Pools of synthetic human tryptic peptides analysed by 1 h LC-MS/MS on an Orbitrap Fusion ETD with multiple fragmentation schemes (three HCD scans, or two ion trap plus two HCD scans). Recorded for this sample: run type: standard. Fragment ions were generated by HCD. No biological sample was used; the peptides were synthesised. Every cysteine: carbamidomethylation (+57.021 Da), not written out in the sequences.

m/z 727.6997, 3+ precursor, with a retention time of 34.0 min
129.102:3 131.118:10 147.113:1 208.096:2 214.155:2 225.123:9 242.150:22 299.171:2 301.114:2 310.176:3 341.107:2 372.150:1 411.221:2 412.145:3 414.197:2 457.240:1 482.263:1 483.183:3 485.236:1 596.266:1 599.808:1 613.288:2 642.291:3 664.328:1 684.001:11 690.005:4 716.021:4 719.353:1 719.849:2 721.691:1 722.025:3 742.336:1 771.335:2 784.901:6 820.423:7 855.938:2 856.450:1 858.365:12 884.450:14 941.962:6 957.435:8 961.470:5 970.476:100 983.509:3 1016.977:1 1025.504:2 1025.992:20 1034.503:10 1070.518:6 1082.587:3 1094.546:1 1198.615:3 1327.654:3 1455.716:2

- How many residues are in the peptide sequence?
  Number of residues: 20.

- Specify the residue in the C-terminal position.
  Lysine (K).

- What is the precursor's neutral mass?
  2180.077 Da, obtained as 3 × (m/z − 1.00728).

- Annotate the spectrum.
  129.102,y1-H2O
147.113,y1
214.155,a2
225.123,b2-NH3
242.150,b2
299.171,b3
301.114,int(QGD)
310.176,y2
411.221,y3
414.197,b4
482.263,y4
596.266,b7-NH3
599.808,y10++
613.288,b7
642.291,y5
664.328,y11++
690.005,y19+++
719.353,y12-H2O++
719.849,y12-NH3++
721.691,prec-H2O+++
722.025,prec-NH3+++
771.335,y6
784.901,y13++
820.423,y14++
855.938,y15++
858.365,y7
884.450,y16++
941.962,y17++
957.435,y8
961.470,y18-H2O++
970.476,y18++
1025.504,y19-H2O++
1025.992,y19-NH3++
1034.503,y19++
1070.518,y9
1094.546,b11-NH3
1198.615,y10
1327.654,y11
1455.716,y12

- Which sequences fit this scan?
  IQGDGAALQEKLVSECATYK [confident, 99%]